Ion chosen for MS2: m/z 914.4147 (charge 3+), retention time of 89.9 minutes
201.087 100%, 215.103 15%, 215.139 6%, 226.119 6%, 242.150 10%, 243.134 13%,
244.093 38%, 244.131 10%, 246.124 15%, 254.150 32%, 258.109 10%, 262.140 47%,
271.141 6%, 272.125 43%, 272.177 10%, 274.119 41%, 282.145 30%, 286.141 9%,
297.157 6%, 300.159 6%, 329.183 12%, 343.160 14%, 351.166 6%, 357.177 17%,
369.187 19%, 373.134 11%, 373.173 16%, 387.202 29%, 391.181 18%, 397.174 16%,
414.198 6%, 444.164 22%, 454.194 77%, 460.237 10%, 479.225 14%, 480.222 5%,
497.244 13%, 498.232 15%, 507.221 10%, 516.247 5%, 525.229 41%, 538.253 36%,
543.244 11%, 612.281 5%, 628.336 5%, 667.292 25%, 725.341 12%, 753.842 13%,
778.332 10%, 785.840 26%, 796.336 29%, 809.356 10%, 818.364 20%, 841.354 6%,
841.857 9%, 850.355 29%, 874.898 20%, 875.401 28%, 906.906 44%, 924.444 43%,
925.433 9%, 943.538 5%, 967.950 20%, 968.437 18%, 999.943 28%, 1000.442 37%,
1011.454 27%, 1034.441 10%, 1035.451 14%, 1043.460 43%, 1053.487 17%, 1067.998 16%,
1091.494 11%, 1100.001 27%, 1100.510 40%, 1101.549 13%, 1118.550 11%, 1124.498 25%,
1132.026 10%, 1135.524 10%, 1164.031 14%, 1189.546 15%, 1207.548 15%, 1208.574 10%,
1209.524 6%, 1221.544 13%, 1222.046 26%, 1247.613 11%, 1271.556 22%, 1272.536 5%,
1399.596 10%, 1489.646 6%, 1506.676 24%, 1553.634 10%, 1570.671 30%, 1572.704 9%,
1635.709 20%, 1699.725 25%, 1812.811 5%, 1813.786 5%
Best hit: EAVDGALSWLEGNQM(+15.99)AEKEEFEDK
Est. probability: 0.99
Monoisotopic mass: 2740.2174 Da | Precursor mass error: +1.8 ppm | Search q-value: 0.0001 | Protein: Heat shock protein 70 (PANT1444_LOCUS8544, A0A7S0EID2) | Protein positions: 73-96 | Neutral mass: 2740.222 Da
Fragment ions:
mz,ion
201.087,b2
454.194,b5-18
262.140,y2
906.906,y15^2
924.444,y7
1043.460,y17^2
272.125,internal-VDG
525.229,b6-18
274.119,internal-SW
1100.510,y18^2 13C
244.093,internal-DGA
1000.442,y16^2 13C
538.253,y4
282.145,b3-18
1570.671,y13
796.336,y6
850.355,y14^2
387.202,internal-LSW
999.943,y16^2
1011.454,y17-64^2
1100.001,y18^2
1222.046,y21^2 13C
785.840,y13^2
1124.498,y9
667.292,y5
1699.725,y14
1506.676,y13-64
1271.556,y10
967.950,y16-64^2
1635.709,y14-64
818.364,y14-64^2
391.181,y3
1053.487,y8
357.177,internal-DGAL
373.173,y3-18
397.174,b4-18
1067.998,y18-64^2
1207.548,y10-64
215.103,internal-VD
246.124,internal-SW-28
1189.546,y21-64^2
1164.031,y20^2
1035.451,y8-18
343.160,internal-AVDG
753.842,y13-64^2
1221.544,y21^2
243.134,internal-LE
725.341,b8-18
329.183,internal-AEK
1091.494,y18-17^2
543.244,b6
1135.524,y19^2
1553.634,y13-17
1399.596,y11
1034.441,y17-18^2
242.150,internal-GAL
244.131,y2-18
778.332,y6-18
1132.026,y20-64^2
841.857,y14-17^2
286.141,internal-AVD
215.139,internal-LE-28
414.198,internal-LEGN
841.354,y14-18^2
300.159,b3
1812.811,y15
516.247,internal-SWLE

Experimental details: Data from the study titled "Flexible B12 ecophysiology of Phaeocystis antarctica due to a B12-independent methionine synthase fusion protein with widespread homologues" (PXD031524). Organism(s): Phaeocystis antarctica. The protein sample was treated with trypsin for digestion. Acquisition was done on Q Exactive.